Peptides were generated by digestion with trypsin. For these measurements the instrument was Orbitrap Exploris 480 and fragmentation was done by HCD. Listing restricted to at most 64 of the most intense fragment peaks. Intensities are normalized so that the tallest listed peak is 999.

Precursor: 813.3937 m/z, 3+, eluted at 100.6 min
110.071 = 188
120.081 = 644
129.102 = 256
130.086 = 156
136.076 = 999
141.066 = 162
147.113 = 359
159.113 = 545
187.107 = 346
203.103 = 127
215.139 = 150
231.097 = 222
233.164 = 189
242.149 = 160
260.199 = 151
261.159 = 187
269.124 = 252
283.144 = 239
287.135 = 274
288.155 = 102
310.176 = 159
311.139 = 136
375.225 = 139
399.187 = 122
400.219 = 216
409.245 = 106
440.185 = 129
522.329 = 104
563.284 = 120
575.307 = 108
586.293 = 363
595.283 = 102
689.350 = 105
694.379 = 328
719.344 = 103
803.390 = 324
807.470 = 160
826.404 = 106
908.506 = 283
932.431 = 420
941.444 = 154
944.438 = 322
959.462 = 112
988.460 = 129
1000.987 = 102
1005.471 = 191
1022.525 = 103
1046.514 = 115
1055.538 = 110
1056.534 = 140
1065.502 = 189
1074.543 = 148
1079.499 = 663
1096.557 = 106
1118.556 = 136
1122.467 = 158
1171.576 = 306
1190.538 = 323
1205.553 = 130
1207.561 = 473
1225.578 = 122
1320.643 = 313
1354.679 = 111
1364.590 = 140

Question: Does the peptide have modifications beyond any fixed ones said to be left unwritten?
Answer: No, nothing to report.

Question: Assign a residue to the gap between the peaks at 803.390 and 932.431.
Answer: It works out to 129.041, which fits glutamate (E) (residue mass 129.043).

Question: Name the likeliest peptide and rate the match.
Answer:
* GTQLYEANQLLQFENNAEDLK: 90%

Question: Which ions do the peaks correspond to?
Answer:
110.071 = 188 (?)
120.081 = 644 (immonium F)
129.102 = 256 (y1-H2O)
130.086 = 156 (y1-NH3)
136.076 = 999 (immonium Y)
141.066 = 162 (b2-H2O)
147.113 = 359 (y1)
159.113 = 545 (?)
187.107 = 346 (?)
203.103 = 127 (?)
215.139 = 150 (?)
231.097 = 222 (?)
233.164 = 189 (?)
242.149 = 160 (int. QL)
260.199 = 151 (y2)
261.159 = 187 (?)
269.124 = 252 (b3-H2O)
283.144 = 239 (?)
287.135 = 274 (b3)
288.155 = 102 (y5++)
310.176 = 159 (?)
311.139 = 136 (?)
375.225 = 139 (y3)
399.187 = 122 (?)
400.219 = 216 (b4)
409.245 = 106 (?)
440.185 = 129 (?)
522.329 = 104 (?)
563.284 = 120 (b5)
575.307 = 108 (y5)
586.293 = 363 (?)
595.283 = 102 (y10-H2O++)
689.350 = 105 (y6)
694.379 = 328 (?)
719.344 = 103 (?)
803.390 = 324 (y7)
807.470 = 160 (?)
826.404 = 106 (?)
908.506 = 283 (?)
932.431 = 420 (y8)
941.444 = 154 (?)
944.438 = 322 (?)
959.462 = 112 (?)
988.460 = 129 (?)
1000.987 = 102 (?)
1005.471 = 191 (b9)
1022.525 = 103 (?)
1046.514 = 115 (?)
1055.538 = 110 (?)
1056.534 = 140 (?)
1065.502 = 189 (?)
1074.543 = 148 (?)
1079.499 = 663 (y9)
1096.557 = 106 (?)
1118.556 = 136 (b10)
1122.467 = 158 (?)
1171.576 = 306 (?)
1190.538 = 323 (y10-NH3)
1205.553 = 130 (?)
1207.561 = 473 (y10)
1225.578 = 122 (?)
1320.643 = 313 (y11)
1354.679 = 111 (?)
1364.590 = 140 (?)